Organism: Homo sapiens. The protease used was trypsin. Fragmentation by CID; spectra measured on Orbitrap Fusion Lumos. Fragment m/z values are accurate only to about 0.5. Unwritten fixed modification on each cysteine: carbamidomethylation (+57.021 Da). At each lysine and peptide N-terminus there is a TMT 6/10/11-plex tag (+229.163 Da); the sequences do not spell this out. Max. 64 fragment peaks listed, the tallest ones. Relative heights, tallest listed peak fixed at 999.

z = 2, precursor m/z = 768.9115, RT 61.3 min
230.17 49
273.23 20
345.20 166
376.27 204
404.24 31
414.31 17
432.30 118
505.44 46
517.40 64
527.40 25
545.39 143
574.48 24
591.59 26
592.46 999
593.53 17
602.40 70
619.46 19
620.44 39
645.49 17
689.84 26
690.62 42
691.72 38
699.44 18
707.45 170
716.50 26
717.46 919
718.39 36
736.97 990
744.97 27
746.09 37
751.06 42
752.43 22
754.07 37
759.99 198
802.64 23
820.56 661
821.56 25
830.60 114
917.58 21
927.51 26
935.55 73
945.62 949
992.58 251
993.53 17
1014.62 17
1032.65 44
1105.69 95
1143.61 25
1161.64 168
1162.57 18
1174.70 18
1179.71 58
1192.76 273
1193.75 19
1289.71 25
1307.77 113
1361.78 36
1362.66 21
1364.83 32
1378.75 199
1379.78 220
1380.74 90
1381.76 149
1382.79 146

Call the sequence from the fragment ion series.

The precursor appears at m/z 768.9115 with charge 2+; its neutral mass is 1535.808 Da.

The y-ion series, read from the C-terminus, with a start of 19.018 (water plus a proton):
y1 376.27: +357.25 = K(+229.16)
y2 505.44: +129.17 = E
y3 592.46: +87.02 = S
y4 707.45: +114.99 = D
y5 820.56: +113.11 = L/I
y6 935.55: +114.99 = D
y7 992.58: +57.03 = G
y8 1105.69: +113.11 = L/I
y9 1192.76: +87.07 = S
Difference between MH+ and the last y ion: 344.06 = D with the terminal +229.16

b series | from N-terminus | start H+ (1.007):
b1 345.20: +344.19 = D with the terminal +229.16
b2 432.30: +87.10 = S
b3 545.39: +113.09 = L/I
b4 602.40: +57.01 = G
b5 717.46: +115.06 = D
b6 830.60: +113.14 = L/I
b7 945.62: +115.02 = D
b8 1032.65: +87.03 = S
b9 1161.64: +128.99 = E
(MH+ - H2O) less the final b ion: 357.17 = K(+229.16)

So the match is DSLGDIDSEK, and its mass works out to 1535.808 Da. The steps do not tell L from I, so the letters chosen there are not shown by the ladders.

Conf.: very strong, 99%
Labelled peaks: 592.46 is y3, 945.62 is b7, 717.46 is b5, 820.56 is y5, 1192.76 is y9, 992.58 is y7, 376.27 is y1, 759.99 is precursor-H2O++, 707.45 is y4, 1161.64 is b9, 345.20 is b1, 545.39 is b3, 432.30 is b2, 830.60 is b6, 1105.69 is y8, 935.55 is y6, 602.40 is b4, 517.40 is a3, 505.44 is y2, 1032.65 is b8, 718.39 is b5 13C, 404.24 is a2, 927.51 is b7-H2O, 821.56 is y5 13C, 1143.61 is b9-H2O, 527.40 is b3-H2O, 1193.75 is y9 13C, 1162.57 is b9 13C, 699.44 is b5-H2O, 1174.70 is y9-H2O, 593.53 is y3 13C, 993.53 is y7 13C, 1014.62 is b8-H2O, 414.31 is b2-H2O